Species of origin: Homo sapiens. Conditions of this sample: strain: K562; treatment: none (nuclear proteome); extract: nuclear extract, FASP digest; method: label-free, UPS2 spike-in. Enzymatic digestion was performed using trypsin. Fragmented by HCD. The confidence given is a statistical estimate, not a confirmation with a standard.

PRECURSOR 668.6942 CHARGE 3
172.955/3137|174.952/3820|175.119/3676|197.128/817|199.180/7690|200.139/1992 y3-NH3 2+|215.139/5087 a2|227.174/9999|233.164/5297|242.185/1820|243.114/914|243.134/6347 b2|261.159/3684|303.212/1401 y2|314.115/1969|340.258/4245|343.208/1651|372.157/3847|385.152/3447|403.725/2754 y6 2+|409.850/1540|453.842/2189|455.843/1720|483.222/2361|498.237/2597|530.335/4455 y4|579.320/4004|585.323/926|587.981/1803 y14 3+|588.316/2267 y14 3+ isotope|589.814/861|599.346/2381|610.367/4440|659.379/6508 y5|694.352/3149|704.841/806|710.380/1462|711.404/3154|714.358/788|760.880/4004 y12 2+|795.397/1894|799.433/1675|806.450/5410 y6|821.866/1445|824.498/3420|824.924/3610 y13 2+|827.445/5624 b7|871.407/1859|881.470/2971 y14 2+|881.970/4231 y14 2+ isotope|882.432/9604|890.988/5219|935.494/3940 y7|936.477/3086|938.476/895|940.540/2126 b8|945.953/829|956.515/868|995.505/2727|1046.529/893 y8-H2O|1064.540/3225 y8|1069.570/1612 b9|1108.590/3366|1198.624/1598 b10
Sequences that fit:
* LELKLDDIEEFENIRK [0.99]
Chemical formula: C89H146N22O30 | Precursor mass error: +1.6 ppm | Intensity explained: 36% | Cleavages seen: 10 of 15 | Source protein: Anaphase-promoting complex subunit CDC26 (CDC26, Q8NHZ8) | Position in protein: 9-24